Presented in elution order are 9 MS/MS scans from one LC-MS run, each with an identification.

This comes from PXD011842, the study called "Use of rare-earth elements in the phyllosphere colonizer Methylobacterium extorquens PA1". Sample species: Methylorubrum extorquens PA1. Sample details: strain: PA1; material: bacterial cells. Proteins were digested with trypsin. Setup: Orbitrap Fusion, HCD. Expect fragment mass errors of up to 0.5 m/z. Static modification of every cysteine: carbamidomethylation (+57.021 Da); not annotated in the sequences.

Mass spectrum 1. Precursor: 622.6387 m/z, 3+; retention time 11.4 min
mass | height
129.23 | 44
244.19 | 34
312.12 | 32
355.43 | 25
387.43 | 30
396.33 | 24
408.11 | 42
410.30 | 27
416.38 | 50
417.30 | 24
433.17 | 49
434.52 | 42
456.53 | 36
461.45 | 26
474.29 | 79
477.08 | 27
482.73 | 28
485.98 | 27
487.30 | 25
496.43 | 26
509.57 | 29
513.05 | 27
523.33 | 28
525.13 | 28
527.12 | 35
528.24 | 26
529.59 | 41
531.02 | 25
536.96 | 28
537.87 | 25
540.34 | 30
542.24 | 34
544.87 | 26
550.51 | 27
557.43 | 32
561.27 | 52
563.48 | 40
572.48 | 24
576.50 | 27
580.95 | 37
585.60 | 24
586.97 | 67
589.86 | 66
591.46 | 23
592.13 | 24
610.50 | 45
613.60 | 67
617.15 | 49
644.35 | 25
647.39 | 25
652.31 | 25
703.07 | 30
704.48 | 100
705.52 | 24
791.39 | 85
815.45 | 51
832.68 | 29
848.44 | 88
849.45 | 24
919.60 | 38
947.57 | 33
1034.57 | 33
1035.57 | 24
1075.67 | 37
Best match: RFEQTEGADQGGESVKK 99%
Observed mass: 1864.894 Da
Order taken from the database: R1-E3, T5-E6, G12-E13, S14-K17
Assigned peaks:
461.45  y4
647.39  y6
704.48  y7
832.68  y8
947.57  y9
474.29  y9 2+
1075.67  y11
433.17  b3
561.27  b4
791.39  b6
848.44  b7
919.60  b8
1034.57  b9
610.50  b11 2+
129.23  a1 or y1-H2O
396.33  b6 2+ or y12-H2O 3+
644.35  b5-H2O or y13-H2O 2+
705.52  y7 isotope
849.45  b7 isotope
1035.57  b9 isotope

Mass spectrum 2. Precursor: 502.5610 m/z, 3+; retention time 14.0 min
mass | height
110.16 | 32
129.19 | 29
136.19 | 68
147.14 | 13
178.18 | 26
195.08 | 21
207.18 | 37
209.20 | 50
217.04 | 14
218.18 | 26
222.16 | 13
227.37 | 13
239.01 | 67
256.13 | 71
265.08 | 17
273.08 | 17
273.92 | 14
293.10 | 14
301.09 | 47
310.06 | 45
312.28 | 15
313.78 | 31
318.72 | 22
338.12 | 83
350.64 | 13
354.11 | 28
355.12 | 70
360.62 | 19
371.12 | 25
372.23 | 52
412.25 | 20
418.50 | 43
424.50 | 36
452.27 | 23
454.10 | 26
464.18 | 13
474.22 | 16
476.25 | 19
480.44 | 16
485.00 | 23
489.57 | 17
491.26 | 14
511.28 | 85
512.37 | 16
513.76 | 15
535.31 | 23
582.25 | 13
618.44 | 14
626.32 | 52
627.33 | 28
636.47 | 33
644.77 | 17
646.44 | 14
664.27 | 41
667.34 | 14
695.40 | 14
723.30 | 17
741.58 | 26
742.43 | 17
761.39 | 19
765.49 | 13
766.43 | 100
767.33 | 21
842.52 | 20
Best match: AYHYETDDGVHAK 99%
Observed mass: 1504.661 Da
Order taken from the database: A1-Y2, G9-V10
Assigned peaks:
147.14  y1
218.18  y2
355.12  y3
511.28  y5
626.32  y6
313.78  y6 2+
371.12  y7 2+
842.52  y8
636.47  y11 2+
372.23  b3
535.31  b4
664.27  b5
765.49  b6
644.77  b11 2+
129.19  y1-H2O
217.04  b2-H2O
354.11  b3-H2O
207.18  a2
454.10  y4 or b12 3+
110.16  imm. H
136.19  imm. Y
512.37  y5 isotope
627.33  y6 isotope

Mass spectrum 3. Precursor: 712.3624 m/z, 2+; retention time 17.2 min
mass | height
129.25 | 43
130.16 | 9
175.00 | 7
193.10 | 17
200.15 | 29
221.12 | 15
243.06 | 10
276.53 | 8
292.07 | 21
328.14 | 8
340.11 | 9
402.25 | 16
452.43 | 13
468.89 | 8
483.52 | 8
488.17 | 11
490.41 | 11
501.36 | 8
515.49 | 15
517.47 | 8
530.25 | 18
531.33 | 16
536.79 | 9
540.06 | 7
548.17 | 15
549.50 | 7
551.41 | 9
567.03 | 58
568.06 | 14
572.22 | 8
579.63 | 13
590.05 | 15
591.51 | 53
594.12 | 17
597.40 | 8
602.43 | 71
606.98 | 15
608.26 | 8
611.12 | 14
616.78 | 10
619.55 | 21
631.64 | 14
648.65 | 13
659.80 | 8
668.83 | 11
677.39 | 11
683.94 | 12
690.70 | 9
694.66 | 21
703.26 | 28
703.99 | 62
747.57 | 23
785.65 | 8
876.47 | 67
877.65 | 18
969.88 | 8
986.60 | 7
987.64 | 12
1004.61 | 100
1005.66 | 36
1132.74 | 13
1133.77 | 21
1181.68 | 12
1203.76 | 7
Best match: GYAKQEQETLTR 99%
Observed mass: 1422.710 Da
Order taken from the database: T9-T11
Assigned peaks:
175.00  y1
490.41  y4
619.55  y5
747.57  y6
876.47  y7
1004.61  y8
1132.74  y9
567.03  y9 2+
1203.76  y10
602.43  y10 2+
683.94  y11 2+
221.12  b2
292.07  b3
548.17  b5
677.39  b6
986.60  y8-H2O
402.25  b4-H2O
530.25  b5-H2O
193.10  a2
703.26  precursor-H2O 2+
877.65  y7 isotope
1005.66  y8 isotope

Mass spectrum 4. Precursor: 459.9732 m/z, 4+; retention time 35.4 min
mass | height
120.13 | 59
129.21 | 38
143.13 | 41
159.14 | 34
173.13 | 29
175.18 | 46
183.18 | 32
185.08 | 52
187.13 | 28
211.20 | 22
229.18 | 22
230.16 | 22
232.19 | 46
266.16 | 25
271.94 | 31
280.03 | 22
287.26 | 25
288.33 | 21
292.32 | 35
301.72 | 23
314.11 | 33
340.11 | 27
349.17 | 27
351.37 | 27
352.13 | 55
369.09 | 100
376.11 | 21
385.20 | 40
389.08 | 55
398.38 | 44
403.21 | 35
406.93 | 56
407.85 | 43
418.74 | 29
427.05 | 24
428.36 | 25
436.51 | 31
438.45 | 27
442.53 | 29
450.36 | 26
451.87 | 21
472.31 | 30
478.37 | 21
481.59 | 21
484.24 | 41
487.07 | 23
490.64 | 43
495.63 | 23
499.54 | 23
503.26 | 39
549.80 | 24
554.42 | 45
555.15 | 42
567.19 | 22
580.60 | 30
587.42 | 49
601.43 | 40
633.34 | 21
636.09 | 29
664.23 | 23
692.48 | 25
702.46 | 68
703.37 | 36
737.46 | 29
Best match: NDLAHQGLSAQFADHGR 99%
Observed mass: 1835.864 Da
Order taken from the database: N1-D2, L3-Q6, G7-Q11
Assigned peaks:
175.18  y1
232.19  y2
369.09  y3
484.24  y4
555.15  y5
702.46  y6
230.16  b2
340.11  b6 2+
120.13  imm. F
703.37  y6 isotope

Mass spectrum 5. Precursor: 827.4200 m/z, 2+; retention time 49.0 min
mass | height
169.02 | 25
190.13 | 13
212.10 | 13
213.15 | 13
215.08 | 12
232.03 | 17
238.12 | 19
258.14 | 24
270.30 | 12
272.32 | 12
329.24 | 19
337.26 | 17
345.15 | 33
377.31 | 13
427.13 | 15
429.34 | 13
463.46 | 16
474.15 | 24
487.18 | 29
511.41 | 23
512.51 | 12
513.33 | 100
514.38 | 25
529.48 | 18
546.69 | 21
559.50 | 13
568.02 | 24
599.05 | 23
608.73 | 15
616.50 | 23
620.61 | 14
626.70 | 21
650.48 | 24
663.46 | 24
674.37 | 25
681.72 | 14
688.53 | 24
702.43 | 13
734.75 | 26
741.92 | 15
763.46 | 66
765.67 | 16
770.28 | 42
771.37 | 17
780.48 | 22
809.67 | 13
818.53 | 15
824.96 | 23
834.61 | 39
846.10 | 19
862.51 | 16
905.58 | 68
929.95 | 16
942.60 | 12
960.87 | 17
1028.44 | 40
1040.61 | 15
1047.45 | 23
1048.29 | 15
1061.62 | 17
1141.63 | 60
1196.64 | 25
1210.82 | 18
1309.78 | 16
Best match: DAAAEYQAAHIPGAIR 99%
Observed mass: 1652.825 Da
Order taken from the database: Y6-Q7, P12-R16
Assigned peaks:
513.33  y5
763.46  y7
834.61  y8
905.58  y9
1196.64  y11
599.05  y11 2+
663.46  y12 2+
770.28  y15 2+
258.14  b3
329.24  b4
1028.44  b10
1141.63  b11
270.30  y2-H2O
169.02  b2-H2O
818.53  precursor-H2O 2+
514.38  y5 isotope

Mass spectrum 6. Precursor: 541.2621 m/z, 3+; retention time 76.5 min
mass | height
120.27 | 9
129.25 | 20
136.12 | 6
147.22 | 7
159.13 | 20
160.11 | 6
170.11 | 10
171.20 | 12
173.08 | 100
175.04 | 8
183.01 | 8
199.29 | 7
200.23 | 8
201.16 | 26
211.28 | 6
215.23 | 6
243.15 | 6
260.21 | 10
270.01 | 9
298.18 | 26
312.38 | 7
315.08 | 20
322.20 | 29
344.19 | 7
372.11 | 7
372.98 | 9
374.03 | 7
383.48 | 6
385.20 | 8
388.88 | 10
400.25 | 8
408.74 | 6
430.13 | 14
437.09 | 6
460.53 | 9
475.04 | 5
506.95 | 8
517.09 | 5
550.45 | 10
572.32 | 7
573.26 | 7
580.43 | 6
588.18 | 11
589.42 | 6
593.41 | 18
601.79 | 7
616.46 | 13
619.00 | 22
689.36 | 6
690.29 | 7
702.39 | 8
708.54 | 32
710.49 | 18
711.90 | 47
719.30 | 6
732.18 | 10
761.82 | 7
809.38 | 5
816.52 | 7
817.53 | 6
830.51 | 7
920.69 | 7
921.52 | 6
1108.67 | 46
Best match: MLEAQEPLCLDFR 90%
Observed mass: 1620.764 Da
Order taken from the database: M1-L2, E3-Q5
Assigned peaks:
175.04  y1
322.20  y2
550.45  y4
710.49  y5
920.69  y7
689.36  y11 2+
573.26  b5
702.39  b6
400.25  b7 2+
593.41  b10 2+
120.27  imm. F

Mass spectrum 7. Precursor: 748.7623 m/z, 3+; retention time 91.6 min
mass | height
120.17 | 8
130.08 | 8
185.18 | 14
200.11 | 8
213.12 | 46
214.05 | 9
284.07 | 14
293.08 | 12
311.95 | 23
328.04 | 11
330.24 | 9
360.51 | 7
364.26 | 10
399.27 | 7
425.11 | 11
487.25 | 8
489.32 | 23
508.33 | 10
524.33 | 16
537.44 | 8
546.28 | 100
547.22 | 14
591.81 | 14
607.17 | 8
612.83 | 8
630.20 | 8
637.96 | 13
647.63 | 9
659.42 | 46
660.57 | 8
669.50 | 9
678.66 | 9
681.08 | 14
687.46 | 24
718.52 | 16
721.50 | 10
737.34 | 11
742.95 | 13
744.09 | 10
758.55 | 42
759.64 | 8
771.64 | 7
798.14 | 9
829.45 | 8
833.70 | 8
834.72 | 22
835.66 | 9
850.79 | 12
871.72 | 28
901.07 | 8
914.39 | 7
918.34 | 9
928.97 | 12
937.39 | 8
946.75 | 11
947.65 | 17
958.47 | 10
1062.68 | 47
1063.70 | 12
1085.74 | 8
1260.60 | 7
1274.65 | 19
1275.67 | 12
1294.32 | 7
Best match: SIAHVVNILDPDVIVLGGGLSR 99%
Observed mass: 2243.265 Da
Order taken from the database: S1-V5, V6-N7, G18-R22
Assigned peaks:
489.32  y5
546.28  y6
659.42  y7
330.24  y7 2+
758.55  y8
871.72  y9
1085.74  y11
591.81  y12 2+
508.33  b5
721.50  b7
947.65  b9
1062.68  b10
1274.65  b12
637.96  b12 2+
687.46  b13 2+
678.66  b13-H2O 2+
742.95  precursor-H2O 3+
547.22  y6 isotope
660.57  y7 isotope
759.64  y8 isotope
1063.70  b10 isotope
1275.67  b12 isotope

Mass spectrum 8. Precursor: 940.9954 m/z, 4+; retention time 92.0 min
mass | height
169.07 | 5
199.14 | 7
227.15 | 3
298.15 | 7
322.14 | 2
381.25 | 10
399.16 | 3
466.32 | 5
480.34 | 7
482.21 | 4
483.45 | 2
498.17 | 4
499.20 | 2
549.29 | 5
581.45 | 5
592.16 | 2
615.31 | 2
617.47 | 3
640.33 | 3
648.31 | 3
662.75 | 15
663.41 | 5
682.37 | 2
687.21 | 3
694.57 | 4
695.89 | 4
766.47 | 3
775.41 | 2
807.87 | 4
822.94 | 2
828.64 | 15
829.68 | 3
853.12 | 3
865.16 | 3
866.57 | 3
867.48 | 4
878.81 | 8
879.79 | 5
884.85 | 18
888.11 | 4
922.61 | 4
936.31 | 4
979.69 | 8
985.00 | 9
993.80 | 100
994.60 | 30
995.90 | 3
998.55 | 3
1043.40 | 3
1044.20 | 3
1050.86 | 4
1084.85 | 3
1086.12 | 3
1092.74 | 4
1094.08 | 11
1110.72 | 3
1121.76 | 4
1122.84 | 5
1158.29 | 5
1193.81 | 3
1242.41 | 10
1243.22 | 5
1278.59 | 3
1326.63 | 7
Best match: LLSYASSAFGLPAPAETVPDGSEEHLAATALLVHVAR 99%
Observed mass: 3759.952 Da
Order taken from the database: S3-L11, P12-A13, T17-V18, P19-L26, T29-L31, H34-R37
Assigned peaks:
482.21  y4
581.45  y5
694.57  y6
979.69  y9
1050.86  y10
1121.76  y11
993.80  y19 2+
662.75  y19 3+
1094.08  y21 2+
1158.29  y22 2+
1193.81  y23 2+
1242.41  y24 2+
828.64  y24 3+
884.85  y26 3+
227.15  b2
1110.72  b11
617.47  b6-H2O
1092.74  b11-H2O

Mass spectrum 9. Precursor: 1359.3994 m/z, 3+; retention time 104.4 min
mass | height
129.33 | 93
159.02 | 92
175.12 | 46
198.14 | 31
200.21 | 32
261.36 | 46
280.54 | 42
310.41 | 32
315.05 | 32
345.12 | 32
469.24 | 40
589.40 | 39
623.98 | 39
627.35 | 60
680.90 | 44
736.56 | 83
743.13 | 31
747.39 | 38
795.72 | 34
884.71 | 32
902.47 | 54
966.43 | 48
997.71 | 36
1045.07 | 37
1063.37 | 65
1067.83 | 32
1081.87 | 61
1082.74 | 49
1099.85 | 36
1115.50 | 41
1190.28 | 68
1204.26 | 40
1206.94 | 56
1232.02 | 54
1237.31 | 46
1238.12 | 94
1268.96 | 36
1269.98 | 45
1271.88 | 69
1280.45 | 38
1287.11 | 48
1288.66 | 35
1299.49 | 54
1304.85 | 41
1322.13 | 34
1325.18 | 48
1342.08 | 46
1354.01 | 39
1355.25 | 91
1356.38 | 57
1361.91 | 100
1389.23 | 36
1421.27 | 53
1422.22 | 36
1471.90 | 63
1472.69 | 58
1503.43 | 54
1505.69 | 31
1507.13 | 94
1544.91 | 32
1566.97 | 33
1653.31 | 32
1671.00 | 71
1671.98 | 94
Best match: FLTGERPEPAFLIAKPFQPANVSAVISQALFFQQSAR 90%
Observed mass: 4075.176 Da
Order taken from the database: F1-L2, T3-I13, A14-P16, Q18-Q28, A29-F31, Q33-A36
Assigned peaks:
175.12  y1
589.40  y5
736.56  y6
1067.83  y9
1081.87  y20 2+
261.36  b2
1471.90  b13
884.71  b16 2+
1505.69  b28 2+
1671.00  b15 or b31 2+